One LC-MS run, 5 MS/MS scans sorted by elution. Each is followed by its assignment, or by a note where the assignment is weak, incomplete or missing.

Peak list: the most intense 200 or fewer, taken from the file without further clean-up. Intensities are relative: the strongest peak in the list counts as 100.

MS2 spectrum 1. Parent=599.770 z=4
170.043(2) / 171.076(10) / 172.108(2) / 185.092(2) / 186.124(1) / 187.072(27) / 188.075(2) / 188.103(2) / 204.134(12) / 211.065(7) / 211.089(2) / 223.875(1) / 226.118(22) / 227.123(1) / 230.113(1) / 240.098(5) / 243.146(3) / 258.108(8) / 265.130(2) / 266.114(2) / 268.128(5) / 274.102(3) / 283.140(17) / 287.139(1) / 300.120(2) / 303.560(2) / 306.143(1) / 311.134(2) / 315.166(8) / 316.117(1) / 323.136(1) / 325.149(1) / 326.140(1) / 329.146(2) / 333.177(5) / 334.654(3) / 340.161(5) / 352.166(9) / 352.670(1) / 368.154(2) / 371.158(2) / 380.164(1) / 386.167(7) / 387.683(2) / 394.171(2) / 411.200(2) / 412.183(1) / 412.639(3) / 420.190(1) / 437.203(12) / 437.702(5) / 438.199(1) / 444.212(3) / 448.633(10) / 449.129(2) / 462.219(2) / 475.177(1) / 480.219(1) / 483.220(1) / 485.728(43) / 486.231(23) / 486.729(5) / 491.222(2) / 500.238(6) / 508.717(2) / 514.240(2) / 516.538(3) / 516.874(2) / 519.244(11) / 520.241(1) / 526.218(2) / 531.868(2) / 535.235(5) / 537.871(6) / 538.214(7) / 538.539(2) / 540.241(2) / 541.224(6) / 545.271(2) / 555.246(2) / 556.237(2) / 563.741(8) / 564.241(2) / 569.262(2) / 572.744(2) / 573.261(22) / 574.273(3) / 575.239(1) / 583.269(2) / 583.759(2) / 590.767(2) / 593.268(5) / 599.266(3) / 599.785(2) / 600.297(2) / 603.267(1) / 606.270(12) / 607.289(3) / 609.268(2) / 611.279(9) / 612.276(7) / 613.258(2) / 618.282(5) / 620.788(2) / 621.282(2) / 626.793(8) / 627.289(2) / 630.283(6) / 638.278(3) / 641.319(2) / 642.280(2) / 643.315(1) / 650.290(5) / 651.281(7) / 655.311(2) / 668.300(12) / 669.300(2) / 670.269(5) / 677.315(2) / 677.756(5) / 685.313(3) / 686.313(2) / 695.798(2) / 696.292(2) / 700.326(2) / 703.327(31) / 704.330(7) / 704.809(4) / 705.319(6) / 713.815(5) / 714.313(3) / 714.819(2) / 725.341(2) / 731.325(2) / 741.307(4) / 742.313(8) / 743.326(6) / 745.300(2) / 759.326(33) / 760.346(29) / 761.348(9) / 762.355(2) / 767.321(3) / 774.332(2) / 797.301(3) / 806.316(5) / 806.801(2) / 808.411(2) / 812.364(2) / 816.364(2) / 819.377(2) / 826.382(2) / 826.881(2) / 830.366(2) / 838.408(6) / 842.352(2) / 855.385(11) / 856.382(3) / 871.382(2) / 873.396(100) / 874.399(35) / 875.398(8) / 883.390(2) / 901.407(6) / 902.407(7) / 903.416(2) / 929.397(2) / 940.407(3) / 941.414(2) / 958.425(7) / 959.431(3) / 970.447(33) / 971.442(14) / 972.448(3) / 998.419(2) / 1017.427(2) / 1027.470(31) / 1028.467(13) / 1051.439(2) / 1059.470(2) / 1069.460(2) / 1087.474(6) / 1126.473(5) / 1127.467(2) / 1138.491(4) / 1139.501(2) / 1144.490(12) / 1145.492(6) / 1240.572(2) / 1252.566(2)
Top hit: GESGNKGEP(+15.99)GSAGPQGPP(+15.99)GPSGEEGK
Confidence: 75%
Ions assigned: 171.076 (int(P(+15.99)G)), 185.092 (int(PS)), 186.124 (y2-18), 187.072 (b2), 188.075 (b2 iso1), 204.134 (y2), 226.118 (int(PQ)), 227.123 (int(PQ) iso1), 240.098 (int(P(+15.99)GS-18)), 243.146 (int(NK)), 258.108 (int(P(+15.99)GS)), 268.128 (int(GPP(+15.99))), 274.102 (b3), 283.140 (int(GPQ)), 287.139 (b6^2), 300.120 (int(GEP(+15.99))), 315.166 (y3-18), 316.117 (int(GEE)), 325.149 (int(GPP(+15.99)G)), 329.146 (int(P(+15.99)GSA)), 333.177 (y3), 340.161 (int(GPQG)), 352.166 (y7^2), 352.670 (y7^2 iso1), 371.158 (b8-18^2), 380.164 (b8^2), 386.167 (int(P(+15.99)GSAG)), 412.183 (int(P(+15.99)GPSG)), 437.203 (y9^2), 437.702 (y9^2 iso1), 438.199 (y9^2 iso2), 444.212 (y4-18), 462.219 (y4), 483.220 (int(P(+15.99)GSAGP)), 485.728 (y10^2), 486.231 (y10^2 iso1), 486.729 (y10^2 iso2), 508.717 (b11^2), 514.240 (y11^2), 519.244 (y5), 535.235 (b12-18^2), 541.224 (int(P(+15.99)GPSGE)), 545.271 (a6), 555.246 (b6-18), 556.237 (b6-17), 563.741 (b13-18^2), 564.241 (b13-18^2 iso1), 569.262 (y12-18^2), 572.744 (b13^2), 573.261 (b6), 606.270 (y6), 613.258 (b7-17), 618.282 (y13-17^2), 621.282 (b14^2), 626.793 (y13^2), 627.289 (y13^2 iso1), 630.283 (b7), 655.311 (y14^2), 685.313 (b15^2), 703.327 (y7), 704.330 (y7 iso1), 704.809 (b16-18^2), 713.815 (b16^2), 714.313 (b16^2 iso1), 714.819 (b16^2 iso2), 725.341 (y16-18^2), 741.307 (b8-18), 743.326 (y8-17), 759.326 (b8), 760.346 (y8), 761.348 (y8 iso1), 762.355 (y8 iso2), 819.377 (y18^2), 855.385 (y9-18), 856.382 (y9-18 iso1), 873.396 (y9), 874.399 (y9 iso1), 875.398 (y9 iso2), 901.407 (a10), 929.397 (b10), 970.447 (y10), 971.442 (y10 iso1), 972.448 (y10 iso2), 998.419 (b11-18), 1027.470 (y11), 1028.467 (y11 iso1), 1059.470 (a12), 1069.460 (b12-18), 1087.474 (b12), 1126.473 (b13-18), 1127.467 (b13-18 iso1), 1138.491 (y12-17), 1139.501 (y12-17 iso1), 1144.490 (b13), 1145.492 (b13 iso1), 1252.566 (y13)

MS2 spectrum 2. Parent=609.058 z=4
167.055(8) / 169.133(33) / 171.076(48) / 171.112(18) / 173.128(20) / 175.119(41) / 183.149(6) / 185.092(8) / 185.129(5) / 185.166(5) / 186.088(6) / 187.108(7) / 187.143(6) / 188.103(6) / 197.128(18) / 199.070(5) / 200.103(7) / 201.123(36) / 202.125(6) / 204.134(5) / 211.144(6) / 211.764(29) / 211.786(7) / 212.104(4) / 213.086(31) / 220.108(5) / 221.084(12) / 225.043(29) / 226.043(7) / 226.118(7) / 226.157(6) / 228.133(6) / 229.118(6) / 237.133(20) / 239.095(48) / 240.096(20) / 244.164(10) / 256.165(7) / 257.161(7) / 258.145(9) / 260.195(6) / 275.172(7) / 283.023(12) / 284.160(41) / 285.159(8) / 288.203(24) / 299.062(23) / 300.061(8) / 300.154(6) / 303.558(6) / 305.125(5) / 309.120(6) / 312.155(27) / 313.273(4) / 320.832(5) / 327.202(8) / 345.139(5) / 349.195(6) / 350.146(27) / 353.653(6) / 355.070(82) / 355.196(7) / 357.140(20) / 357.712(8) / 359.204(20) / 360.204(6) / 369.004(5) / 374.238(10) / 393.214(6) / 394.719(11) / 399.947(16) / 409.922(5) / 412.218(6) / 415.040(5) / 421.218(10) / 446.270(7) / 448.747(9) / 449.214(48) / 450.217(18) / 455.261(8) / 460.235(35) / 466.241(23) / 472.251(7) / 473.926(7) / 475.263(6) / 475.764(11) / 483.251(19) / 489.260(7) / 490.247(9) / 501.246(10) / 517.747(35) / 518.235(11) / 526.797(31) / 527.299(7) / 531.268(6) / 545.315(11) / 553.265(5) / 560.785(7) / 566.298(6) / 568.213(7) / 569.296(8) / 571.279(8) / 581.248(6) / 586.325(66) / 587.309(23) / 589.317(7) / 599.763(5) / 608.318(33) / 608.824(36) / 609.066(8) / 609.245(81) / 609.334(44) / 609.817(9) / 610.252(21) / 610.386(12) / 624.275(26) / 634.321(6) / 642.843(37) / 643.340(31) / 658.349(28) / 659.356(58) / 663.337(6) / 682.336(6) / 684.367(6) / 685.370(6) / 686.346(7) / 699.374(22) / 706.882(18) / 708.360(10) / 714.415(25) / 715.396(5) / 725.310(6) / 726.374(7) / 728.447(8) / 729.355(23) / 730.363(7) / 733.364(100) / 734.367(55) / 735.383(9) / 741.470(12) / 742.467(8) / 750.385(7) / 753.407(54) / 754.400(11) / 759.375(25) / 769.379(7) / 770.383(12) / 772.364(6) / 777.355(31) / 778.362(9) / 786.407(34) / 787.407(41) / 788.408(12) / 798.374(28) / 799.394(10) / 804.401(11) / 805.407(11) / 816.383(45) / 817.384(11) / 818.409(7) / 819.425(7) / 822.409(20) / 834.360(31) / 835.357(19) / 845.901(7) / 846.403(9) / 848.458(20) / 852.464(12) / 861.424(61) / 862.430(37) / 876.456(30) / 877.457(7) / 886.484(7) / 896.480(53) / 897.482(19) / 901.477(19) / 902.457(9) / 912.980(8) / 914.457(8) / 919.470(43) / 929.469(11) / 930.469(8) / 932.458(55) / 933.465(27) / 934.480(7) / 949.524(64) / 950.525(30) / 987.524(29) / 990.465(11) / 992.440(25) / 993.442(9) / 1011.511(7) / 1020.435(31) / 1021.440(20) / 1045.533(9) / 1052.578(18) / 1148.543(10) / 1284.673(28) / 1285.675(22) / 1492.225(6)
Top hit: no peptide assigned

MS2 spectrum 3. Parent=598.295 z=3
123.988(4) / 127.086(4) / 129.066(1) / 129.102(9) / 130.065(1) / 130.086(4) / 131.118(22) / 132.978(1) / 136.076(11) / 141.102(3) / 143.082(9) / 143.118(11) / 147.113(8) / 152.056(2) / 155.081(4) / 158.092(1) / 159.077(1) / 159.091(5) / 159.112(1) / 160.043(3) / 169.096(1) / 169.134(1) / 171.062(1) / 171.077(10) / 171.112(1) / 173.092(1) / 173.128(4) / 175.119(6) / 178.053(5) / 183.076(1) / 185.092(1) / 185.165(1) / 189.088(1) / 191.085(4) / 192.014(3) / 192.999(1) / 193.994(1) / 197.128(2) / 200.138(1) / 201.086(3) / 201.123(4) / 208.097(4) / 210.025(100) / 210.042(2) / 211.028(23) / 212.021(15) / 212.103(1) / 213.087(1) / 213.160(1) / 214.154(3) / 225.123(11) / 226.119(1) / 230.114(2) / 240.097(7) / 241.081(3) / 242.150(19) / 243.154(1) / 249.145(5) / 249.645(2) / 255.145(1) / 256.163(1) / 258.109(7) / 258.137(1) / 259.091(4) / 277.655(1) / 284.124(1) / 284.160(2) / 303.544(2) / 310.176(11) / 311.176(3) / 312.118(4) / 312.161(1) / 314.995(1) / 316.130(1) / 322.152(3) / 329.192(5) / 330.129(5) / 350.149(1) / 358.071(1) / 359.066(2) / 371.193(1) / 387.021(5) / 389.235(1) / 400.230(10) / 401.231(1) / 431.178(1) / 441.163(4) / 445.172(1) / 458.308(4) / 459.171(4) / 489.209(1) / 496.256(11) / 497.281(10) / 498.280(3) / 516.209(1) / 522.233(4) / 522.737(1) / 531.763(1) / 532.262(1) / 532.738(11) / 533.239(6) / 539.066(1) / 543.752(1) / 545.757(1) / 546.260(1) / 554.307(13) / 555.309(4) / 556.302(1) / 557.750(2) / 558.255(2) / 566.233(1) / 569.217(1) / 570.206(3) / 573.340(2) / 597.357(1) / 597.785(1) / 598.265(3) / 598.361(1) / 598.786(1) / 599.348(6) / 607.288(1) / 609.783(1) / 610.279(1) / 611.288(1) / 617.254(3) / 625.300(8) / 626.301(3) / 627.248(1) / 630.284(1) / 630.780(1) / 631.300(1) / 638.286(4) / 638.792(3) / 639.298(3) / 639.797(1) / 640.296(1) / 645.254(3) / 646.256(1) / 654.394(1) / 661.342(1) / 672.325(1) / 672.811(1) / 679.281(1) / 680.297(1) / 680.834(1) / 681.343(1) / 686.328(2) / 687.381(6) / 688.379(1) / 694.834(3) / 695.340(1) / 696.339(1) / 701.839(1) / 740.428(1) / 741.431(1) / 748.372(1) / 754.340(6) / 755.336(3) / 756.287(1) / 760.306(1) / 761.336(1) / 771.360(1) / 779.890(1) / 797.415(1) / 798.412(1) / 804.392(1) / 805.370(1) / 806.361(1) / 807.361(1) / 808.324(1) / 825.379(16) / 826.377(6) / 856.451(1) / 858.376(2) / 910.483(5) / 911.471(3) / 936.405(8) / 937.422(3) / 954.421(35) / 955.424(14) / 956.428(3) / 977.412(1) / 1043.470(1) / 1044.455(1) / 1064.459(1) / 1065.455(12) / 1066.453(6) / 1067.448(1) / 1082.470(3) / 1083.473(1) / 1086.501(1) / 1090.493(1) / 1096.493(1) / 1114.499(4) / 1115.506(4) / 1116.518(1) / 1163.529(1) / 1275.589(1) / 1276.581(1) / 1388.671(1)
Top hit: unidentified

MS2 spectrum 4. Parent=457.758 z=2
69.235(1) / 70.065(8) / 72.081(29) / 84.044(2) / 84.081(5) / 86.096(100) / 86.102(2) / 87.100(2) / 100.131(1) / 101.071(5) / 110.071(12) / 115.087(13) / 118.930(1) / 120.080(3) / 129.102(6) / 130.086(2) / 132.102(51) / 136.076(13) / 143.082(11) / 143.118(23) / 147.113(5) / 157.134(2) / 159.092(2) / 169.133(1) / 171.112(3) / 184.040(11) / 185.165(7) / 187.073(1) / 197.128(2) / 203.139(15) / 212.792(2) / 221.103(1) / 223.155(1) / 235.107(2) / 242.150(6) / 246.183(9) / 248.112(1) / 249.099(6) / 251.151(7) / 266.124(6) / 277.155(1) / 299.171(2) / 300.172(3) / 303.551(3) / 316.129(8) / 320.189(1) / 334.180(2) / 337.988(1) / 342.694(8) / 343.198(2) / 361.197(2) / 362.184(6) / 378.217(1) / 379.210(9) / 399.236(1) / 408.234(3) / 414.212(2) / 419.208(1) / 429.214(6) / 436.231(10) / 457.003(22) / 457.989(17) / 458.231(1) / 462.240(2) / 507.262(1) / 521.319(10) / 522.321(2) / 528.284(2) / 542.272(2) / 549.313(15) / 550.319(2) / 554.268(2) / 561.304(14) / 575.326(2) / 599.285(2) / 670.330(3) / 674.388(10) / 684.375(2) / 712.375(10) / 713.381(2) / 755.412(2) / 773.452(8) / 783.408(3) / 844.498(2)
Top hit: GLQHLYAL
Confidence: 95%
Formula: C43H67N11O11; Theoretical neutral mass: 913.5022 Da; Source protein: Biglycan (BGN, P21810)
Ions assigned: 84.044 (Q-17 immonium), 86.096 (L/I immonium), 87.100 (L/I immonium iso1), 101.071 (Q immonium), 110.071 (H immonium), 132.102 (y1), 136.076 (Y immonium), 143.118 (a2), 171.112 (b2), 203.139 (y2), 223.155 (int(HL-28)), 235.107 (int(YA)), 242.150 (int(LQ)), 251.151 (int(HL)), 266.124 (int(QH)), 277.155 (int(LY)), 299.171 (b3), 379.210 (int(LQH)), 408.234 (a4), 414.212 (int(HLY)), 419.208 (b4-17), 436.231 (b4), 521.319 (a5), 522.321 (a5 iso1), 542.272 (int(QHLY)), 549.313 (b5), 550.319 (b5 iso1), 712.375 (b6), 713.381 (b6 iso1), 783.408 (b7)

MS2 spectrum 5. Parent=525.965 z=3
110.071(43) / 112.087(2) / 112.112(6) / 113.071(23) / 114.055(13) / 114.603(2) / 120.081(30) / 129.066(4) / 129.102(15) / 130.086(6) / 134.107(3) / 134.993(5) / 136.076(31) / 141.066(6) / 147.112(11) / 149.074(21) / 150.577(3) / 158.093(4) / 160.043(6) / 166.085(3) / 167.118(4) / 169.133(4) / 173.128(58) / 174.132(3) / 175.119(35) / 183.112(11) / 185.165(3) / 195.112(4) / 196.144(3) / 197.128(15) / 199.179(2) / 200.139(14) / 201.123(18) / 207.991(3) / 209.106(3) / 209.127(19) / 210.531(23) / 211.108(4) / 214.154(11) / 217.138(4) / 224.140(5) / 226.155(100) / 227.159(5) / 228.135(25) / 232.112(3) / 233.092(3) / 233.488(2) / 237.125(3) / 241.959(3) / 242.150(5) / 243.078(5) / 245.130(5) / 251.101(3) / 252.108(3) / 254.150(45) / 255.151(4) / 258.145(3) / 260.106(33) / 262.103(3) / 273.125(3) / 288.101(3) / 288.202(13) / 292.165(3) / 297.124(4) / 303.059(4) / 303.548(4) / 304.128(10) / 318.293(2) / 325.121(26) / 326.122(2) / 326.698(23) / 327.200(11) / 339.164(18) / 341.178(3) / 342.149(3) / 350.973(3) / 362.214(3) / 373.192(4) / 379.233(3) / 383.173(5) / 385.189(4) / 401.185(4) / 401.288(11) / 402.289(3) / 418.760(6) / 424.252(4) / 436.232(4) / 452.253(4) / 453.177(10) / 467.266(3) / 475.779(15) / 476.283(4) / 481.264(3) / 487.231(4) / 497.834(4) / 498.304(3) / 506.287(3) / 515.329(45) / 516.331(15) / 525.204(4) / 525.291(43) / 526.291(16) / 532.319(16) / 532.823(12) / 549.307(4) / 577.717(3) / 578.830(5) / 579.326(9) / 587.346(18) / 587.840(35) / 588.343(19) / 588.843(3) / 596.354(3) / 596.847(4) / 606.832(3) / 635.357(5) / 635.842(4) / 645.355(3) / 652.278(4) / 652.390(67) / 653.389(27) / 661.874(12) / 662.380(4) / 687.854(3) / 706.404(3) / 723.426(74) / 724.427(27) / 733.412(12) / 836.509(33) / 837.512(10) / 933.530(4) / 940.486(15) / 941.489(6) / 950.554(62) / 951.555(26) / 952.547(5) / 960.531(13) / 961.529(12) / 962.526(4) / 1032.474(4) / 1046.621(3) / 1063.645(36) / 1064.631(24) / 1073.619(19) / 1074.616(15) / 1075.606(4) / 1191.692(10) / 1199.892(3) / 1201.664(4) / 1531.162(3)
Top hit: (+26.02)-NLMQLNLAHNILR
Confidence: 90%
Theoretical neutral mass: 1574.8715 Da; Source protein: Prolargin (PRELP, P51888)
Ions assigned: 110.071 (H immonium), 112.087 (R-17 immonium), 113.071 (a1), 141.066 (b1), 158.093 (y1-17), 175.119 (y1), 200.139 (int(LN-28)), 214.154 (int(QL-28)), 217.138 (int(LM-28)), 226.155 (a2), 227.159 (a2 iso1), 228.135 (int(LN)), 232.112 (int(MQ-28)), 237.125 (b2-17), 242.150 (int(QL)), 245.130 (int(LM)), 252.108 (int(HN)), 254.150 (b2), 255.151 (b2 iso1), 260.106 (int(MQ)), 288.202 (y2), 326.698 (y5^2), 327.200 (y5^2 iso1), 362.214 (y6^2), 373.192 (int(LMQ)), 385.189 (b3), 401.288 (y3), 402.289 (y3 iso1), 418.760 (y7^2), 436.232 (int(NLAH)), 467.266 (y8-17^2), 475.779 (y8^2), 476.283 (y8^2 iso1), 487.231 (int(MQLN)), 498.304 (y4-17), 515.329 (y4), 516.331 (y4 iso1), 532.319 (y9^2), 532.823 (y9^2 iso1), 587.840 (y10-17^2), 588.343 (y10-17^2 iso1), 588.843 (y10-17^2 iso2), 596.354 (y10^2), 635.357 (y5-17), 635.842 (b11-18^2), 652.390 (y5), 653.389 (y5 iso1), 661.874 (y11^2), 662.380 (y11^2 iso1), 706.404 (y6-17), 723.426 (y6), 724.427 (y6 iso1), 836.509 (y7), 837.512 (y7 iso1), 933.530 (y8-17), 950.554 (y8), 951.555 (y8 iso1), 1046.621 (y9-17), 1063.645 (y9), 1191.692 (y10)

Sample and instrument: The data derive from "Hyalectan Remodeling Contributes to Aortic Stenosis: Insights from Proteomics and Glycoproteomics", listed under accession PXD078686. Source organism: Homo sapiens. Recorded for this sample: material: aortic valve leaflet; extract: 4 M guanidine hydrochloride extract (core matrisome), deglycosylated. The sample was digested using trypsin. Instrument used: Q Exactive HF. Fragmentation used: HCD.